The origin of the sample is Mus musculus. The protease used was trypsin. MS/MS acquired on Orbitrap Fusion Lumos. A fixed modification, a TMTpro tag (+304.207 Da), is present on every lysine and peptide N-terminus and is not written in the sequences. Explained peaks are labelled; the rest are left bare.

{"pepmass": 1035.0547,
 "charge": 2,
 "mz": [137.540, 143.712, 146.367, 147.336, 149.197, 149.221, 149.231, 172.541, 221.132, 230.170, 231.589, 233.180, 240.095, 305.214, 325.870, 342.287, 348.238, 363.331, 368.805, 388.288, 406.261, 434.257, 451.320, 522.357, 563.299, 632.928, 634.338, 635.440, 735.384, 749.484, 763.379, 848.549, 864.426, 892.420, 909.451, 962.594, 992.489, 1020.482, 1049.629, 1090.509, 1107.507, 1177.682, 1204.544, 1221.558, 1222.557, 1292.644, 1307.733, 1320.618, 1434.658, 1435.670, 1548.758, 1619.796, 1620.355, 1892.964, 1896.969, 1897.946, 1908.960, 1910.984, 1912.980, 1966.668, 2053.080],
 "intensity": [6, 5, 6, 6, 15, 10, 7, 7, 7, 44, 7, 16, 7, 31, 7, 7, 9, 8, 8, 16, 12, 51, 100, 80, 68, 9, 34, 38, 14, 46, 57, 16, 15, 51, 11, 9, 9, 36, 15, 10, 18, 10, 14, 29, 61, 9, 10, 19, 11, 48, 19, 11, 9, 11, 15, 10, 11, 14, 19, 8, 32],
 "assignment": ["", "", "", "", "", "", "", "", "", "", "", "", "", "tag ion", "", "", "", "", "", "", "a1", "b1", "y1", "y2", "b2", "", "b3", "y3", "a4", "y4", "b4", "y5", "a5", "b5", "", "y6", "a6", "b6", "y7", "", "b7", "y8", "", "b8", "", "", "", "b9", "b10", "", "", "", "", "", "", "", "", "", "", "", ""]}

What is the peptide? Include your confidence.
EEAEEQSNVNLAK
Assignment confidence: almost certain

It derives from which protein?
Myosin-4 (Myh4, Q5SX39), residues 1887 to 1899; number of other genes with the same peptide: 1.

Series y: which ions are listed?
y1, y2, y3, y4, y5, y6, y7 and y8.

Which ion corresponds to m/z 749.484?
For m/z 749.484, the assignment is y4: the last 4 residues (NLAK), charge 1+.

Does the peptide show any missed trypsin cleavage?
Zero.